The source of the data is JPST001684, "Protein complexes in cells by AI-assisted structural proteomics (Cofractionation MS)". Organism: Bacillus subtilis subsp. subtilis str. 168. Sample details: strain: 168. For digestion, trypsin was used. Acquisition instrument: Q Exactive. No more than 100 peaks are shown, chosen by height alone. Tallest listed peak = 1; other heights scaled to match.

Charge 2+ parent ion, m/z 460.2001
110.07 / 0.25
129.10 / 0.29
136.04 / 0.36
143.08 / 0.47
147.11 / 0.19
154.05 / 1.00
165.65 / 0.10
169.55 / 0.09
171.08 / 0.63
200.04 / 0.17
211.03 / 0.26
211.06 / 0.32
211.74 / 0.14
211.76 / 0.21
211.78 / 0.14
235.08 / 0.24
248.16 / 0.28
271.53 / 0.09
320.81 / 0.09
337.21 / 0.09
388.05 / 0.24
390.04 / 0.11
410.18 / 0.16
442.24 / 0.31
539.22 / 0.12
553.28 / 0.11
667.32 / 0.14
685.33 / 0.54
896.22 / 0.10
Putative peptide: SM(+15.99)NEGHTK (99%)
Mods: oxidation on M2 | Elemental formula: C35H58N12O15S | Theoretical neutral mass: 918.3865 Da | Mass error: -1.0 ppm | Explained intensity: 41% | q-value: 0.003 | Protein: Aspartate aminotransferase (aspB, P53001) | Taxon: Bacillus subtilis | Order not fixed by the main ion series: S1-M2, N3-E4, G5-H6
Peak labels: 110.07 immonium H, 129.10 y1-H2O, 147.11 y1, 171.08 b2-CH4SO, 235.08 b2, 248.16 y2, 442.24 y4, 553.28 y5-H2O, 667.32 y6-H2O, 685.33 y6